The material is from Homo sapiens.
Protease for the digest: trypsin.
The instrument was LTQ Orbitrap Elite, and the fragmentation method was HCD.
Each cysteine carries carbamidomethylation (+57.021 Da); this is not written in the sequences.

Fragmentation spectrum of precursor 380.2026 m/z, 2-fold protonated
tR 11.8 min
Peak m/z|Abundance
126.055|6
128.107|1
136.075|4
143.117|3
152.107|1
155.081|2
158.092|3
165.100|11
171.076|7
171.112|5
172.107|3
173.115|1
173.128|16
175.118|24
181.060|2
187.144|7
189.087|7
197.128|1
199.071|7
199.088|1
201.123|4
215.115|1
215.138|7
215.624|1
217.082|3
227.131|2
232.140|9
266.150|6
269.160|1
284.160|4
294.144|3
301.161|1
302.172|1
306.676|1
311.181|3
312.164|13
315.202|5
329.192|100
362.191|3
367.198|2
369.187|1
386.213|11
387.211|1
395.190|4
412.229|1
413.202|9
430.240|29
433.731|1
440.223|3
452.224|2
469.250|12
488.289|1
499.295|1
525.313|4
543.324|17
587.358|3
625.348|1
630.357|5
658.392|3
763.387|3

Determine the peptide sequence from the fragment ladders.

A precursor at m/z 380.2026 with charge 2+ means a neutral mass of 758.391 Da.

Reading the y ions from the C-terminus, with water plus a proton (19.018) as the start:
y1 175.118: +156.100 = R
y2 232.140: +57.022 = G
y3 329.192: +97.052 = P
y4 430.240: +101.048 = T
y5 543.324: +113.084 = L/I
y6 630.357: +87.033 = S
Difference between MH+ and the last y ion: 129.04 = E

The match is ESLTPGR (calculated mass 758.392 Da). Telling L from I takes more than these masses.

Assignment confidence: 99%
Peak assignments:
ion	m/z
internal-PG	155.081
y1-NH3	158.092
internal-SL-CO	173.128
y1	175.118
internal-LT-CO	187.144
a2	189.087
internal-LT-H2O	197.128
b2-H2O	199.071
internal-SL	201.123
y2-NH3	215.115
internal-LT	215.138
y4 2+	215.624
b2	217.082
y2	232.140
a3	302.172
y6-H2O 2+	306.676
y3-H2O	311.181
y3-NH3	312.164
y3	329.192
y4-H2O	412.229
b4-H2O	413.202
y4	430.240
y5-H2O	525.313
y5	543.324
y6	630.357